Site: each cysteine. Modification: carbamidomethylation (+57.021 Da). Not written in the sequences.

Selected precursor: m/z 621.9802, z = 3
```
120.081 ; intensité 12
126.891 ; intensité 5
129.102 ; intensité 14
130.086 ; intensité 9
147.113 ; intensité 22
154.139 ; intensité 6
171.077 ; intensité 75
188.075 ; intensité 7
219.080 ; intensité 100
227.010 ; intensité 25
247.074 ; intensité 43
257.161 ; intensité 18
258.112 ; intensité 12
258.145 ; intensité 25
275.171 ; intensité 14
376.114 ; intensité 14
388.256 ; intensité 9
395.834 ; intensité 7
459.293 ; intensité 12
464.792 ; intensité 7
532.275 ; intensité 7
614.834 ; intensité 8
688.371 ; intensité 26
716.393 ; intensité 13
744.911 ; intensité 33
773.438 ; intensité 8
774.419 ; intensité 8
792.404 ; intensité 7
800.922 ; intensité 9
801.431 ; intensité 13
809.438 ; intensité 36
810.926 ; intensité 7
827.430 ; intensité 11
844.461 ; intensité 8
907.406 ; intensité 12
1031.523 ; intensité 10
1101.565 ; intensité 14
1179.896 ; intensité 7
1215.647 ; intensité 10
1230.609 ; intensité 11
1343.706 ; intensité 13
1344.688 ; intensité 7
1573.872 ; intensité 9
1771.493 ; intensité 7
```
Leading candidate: DMELFRDIQEQALQK
How sure: 99%
Modified residues: none | Precursor error: -0.5 ppm | Intensity explained: 63% | Bond coverage: 11 of 14 | From protein: Histone acetyltransferase KAT6A (KAT6A, Q92794) | Residues: 481-495 | Measured neutral mass: 1862.919 Da | Order not shown by the fragments: D1-M2, R6-D7, E10-Q11
Fragment assignments:
219.080 a2
247.074 b2
809.438 y13^2
744.911 y12^2
688.371 y11^2
258.145 y2-17
147.113 y1
257.161 y2-18
129.102 y1-18
275.171 y2
376.114 b3
801.431 y13-17^2 iso1
716.393 y6
907.406 b7
459.293 y4
120.081 imm(F)
827.430 y7-17
800.922 y13-17^2
388.256 y3
130.086 y1-17
844.461 y7
614.834 y10^2

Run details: The sample was obtained from Homo sapiens. The peptides result from digestion with trypsin. For these measurements the instrument was Orbitrap Exploris 480 and fragmentation was done by HCD.